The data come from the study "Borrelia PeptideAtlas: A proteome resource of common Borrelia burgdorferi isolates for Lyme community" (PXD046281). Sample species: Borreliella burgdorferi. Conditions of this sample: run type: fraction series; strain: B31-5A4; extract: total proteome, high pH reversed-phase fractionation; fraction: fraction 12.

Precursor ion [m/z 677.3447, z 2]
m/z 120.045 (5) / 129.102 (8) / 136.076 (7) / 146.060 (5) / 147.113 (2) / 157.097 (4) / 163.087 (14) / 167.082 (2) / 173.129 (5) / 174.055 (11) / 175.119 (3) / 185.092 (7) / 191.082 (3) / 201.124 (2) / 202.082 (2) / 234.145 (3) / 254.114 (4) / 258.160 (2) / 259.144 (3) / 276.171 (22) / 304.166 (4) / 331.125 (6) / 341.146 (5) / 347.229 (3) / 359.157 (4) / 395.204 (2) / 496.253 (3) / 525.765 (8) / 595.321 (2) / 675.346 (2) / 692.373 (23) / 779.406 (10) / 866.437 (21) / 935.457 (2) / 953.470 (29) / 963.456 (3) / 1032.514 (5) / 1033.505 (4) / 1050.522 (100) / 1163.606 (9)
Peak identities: none made
Call: unidentified
Observed mass: 1352.675 Da